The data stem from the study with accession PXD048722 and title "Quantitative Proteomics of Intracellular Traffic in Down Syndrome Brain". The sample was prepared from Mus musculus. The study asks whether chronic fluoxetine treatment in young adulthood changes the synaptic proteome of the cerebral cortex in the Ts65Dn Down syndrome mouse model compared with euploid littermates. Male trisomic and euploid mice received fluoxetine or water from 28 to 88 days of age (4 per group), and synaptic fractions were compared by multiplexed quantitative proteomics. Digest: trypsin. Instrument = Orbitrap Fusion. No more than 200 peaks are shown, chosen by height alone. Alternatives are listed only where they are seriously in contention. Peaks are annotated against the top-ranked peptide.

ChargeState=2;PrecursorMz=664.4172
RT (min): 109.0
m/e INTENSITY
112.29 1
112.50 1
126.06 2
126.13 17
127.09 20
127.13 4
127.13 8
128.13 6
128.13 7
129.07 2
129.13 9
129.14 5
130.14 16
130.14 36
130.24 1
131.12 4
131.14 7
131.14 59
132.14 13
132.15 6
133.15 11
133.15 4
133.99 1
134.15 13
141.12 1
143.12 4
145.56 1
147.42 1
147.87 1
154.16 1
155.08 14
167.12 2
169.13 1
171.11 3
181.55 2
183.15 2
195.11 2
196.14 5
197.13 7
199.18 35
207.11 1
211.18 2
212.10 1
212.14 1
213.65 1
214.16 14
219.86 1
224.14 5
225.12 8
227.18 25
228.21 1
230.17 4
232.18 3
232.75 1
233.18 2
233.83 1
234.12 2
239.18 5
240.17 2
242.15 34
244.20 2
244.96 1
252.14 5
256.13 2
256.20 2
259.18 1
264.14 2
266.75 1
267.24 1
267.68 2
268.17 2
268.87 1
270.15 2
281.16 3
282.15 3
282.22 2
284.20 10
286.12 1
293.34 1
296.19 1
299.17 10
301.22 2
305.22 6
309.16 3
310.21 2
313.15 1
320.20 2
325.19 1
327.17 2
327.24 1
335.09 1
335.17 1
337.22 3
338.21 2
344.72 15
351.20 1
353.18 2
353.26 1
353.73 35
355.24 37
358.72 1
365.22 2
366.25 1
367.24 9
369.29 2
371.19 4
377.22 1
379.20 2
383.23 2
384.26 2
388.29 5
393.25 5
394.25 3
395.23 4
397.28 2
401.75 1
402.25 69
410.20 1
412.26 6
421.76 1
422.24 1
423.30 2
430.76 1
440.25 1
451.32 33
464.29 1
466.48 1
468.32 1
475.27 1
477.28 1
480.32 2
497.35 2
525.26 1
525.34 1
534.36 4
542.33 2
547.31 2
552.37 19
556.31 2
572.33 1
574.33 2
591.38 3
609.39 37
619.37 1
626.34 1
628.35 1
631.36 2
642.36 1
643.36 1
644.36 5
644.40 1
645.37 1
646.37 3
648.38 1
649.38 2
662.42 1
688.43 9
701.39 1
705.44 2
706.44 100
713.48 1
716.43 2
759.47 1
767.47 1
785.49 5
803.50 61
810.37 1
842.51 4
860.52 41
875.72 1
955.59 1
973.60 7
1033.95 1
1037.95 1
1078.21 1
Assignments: y1 +K(tmtpro) (451.32); y2 +T (552.37); y3 +G (609.39); y4 +P (706.44); y5 +P (803.50); y5²⁺ (402.25); y6 +G (860.52); y6²⁺ (430.76); y7 +L (973.60); b2 +IL (227.18); b3 +Q (355.24); b4 +L (468.32); b5 +G (525.34); y2-H2O (534.36); y3-H2O (591.38); y4-H2O (688.43); y5-H2O (785.49); y5-H2O²⁺ (393.25); y6-H2O (842.51); y6-H2O²⁺ (421.76); y7-H2O (955.59); y8-H2O²⁺ (542.33); b3-H2O (337.22); b3-NH3 (338.21); a2 (199.18); a3 (327.24); a5 (497.35); internal GP-CO (127.09); internal LG-CO (143.12); internal GP (155.08); internal PP-CO (167.12); internal LG (171.11); internal PP (195.11); internal LQ-CO (214.16); internal LQ (242.15); internal GPP (252.14); internal PGT (256.13); internal LGP (268.17); internal QLG (299.17); internal GPPG (309.16); internal PPGT (353.18); internal LGPP (365.22); internal LQLG (412.26); tag ion (305.22); tag reporter (126.13); tag reporter (127.13); tag reporter (127.13); tag reporter (128.13); tag reporter (128.13); tag reporter (129.13); tag reporter (129.14); tag reporter (130.14); tag reporter (130.14); tag reporter (131.14); tag reporter (131.14); tag reporter (132.14); tag reporter (132.15); tag reporter (133.15); tag reporter (133.15); tag reporter (134.15)
Peptide call: ILQLGPPGTK(tmtpro)
Confidence in the match: very high
Other candidates: none
Mods: a TMTpro tag on K10 | Calculated mass: 1326.8196 Da | Matched intensity: 77% | Backbone bonds with an ion: 8 of 9 | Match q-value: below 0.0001 | From protein: Isoform 2 of Ankyrin-2 (Ank2, Q8C8R3-2) | Position in protein: 1058-1067 | Order not shown by the fragments: none